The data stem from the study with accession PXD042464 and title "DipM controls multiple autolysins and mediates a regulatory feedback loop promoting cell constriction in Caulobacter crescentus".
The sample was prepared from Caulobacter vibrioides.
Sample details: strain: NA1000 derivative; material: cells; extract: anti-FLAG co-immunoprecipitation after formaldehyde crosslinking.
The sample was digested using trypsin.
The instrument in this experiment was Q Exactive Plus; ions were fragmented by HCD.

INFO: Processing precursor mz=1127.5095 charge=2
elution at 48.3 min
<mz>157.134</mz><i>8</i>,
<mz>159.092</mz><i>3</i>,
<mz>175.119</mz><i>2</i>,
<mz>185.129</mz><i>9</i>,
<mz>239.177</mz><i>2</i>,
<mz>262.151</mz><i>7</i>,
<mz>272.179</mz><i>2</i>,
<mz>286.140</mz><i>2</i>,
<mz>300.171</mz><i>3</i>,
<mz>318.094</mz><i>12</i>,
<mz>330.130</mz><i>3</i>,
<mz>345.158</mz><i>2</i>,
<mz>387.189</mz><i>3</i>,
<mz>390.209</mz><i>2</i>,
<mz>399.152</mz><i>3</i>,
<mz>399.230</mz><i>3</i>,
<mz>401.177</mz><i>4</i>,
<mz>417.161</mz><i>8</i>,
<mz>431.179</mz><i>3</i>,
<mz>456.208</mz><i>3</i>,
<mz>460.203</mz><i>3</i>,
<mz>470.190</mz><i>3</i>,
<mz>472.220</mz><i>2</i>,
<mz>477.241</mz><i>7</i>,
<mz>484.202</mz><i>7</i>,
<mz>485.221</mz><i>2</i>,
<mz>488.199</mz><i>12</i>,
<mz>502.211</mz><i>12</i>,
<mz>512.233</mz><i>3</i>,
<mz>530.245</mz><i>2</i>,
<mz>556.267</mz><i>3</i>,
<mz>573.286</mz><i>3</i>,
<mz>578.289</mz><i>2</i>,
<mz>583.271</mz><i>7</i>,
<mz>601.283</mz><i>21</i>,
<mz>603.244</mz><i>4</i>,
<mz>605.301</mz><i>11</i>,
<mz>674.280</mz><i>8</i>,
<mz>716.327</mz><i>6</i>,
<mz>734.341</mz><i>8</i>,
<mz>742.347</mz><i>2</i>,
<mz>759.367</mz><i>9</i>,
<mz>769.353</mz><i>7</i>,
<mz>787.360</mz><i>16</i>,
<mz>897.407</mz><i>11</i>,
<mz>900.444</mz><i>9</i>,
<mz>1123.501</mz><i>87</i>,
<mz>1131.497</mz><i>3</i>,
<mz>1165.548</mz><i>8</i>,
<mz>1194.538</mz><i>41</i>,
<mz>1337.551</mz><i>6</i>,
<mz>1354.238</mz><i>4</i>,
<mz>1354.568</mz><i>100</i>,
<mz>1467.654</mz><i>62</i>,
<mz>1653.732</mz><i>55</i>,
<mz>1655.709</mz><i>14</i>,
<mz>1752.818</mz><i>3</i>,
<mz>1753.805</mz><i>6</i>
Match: ALSDDVWIC(cam)APEYEQSGASR [99%]
Formula: C96H144N26O35S | Theoretical neutral mass: 2253.0008 Da | Error: +1.6 ppm | Share of listed intensity explained: 85% | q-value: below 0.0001 | Protein: 5'-nucleotidase SurE (surE, B8GX52) | Protein positions: 25-44 | Precursor neutral mass: 2253.004 Da | Order not shown by the fragments: A1-L2, S3-D4, P11-E12, G17-A18
What each peak is: 157.13 a2 | 159.09 Imm-W | 175.12 y1 | 185.13 b2 | 262.15 y2 | 300.17 int. WI | 318.09 int. SDD | 330.13 int. DDV | 345.16 int. IC(cam)A | 387.19 b4 | 390.21 y4 | 417.16 int. SDDV | 431.18 int. LSDD | 460.20 int. WIC(cam) | 477.24 y5 | 484.20 b5-H2O | 502.21 b5 | 573.29 a6 | 583.27 b6-H2O | 601.28 b6 | 605.30 y6 | 716.33 y7-H2O | 734.34 y7 | 759.37 a7 | 769.35 b7-H2O | 787.36 b7 | 897.41 y8 | 900.44 b8 | 1123.50 y10 | 1194.54 y11 | 1337.55 y12-NH3 | 1354.57 y12 | 1467.65 y13 | 1653.73 y14